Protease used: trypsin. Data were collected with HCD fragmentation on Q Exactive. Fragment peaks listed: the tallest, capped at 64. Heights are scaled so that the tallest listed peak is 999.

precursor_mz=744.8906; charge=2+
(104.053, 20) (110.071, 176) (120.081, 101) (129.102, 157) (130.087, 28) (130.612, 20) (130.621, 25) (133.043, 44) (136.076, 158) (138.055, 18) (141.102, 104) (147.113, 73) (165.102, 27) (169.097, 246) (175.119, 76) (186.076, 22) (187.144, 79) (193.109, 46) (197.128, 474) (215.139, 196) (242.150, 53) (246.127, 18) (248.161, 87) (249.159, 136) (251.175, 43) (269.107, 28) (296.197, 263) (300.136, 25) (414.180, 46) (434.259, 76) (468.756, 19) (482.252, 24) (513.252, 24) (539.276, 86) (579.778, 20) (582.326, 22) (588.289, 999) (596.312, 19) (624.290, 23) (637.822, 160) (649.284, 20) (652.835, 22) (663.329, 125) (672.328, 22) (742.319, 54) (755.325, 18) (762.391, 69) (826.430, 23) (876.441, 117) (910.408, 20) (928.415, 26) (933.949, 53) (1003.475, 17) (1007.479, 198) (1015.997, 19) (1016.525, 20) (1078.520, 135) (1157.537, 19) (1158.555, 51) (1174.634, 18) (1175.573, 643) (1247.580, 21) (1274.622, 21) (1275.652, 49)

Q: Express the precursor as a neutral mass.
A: First m/z − 1.00728, then × 2: 1487.767 Da.

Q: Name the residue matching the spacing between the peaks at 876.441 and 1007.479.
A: The match is methionine (M): gap 131.038, residue mass 131.040.

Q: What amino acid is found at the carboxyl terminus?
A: K (lysine).

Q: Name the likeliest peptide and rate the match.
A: LTVPAMNVNDSVTK
Confidence in the match: 99%

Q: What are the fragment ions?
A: {"104.053": "Imm-M", "129.102": "y1-H2O+", "130.087": "y1-NH3+", "141.102": "int(PA-CO)", "147.113": "y1+", "169.097": "int(PA)", "187.144": "a2+", "197.128": "b2-H2O+", "215.139": "b2+", "248.161": "y2+", "296.197": "b3-H2O+", "300.136": "int(PAM)", "414.180": "int(PAMN)", "434.259": "y4+", "513.252": "int(PAMNV)", "579.778": "y11-NH3++", "588.289": "y11++", "637.822": "y12++", "663.329": "y6+", "762.391": "y7+", "876.441": "y8+", "1007.479": "y9+", "1078.520": "y10+", "1158.555": "y11-NH3+", "1175.573": "y11+"}

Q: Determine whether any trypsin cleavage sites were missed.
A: None were missed.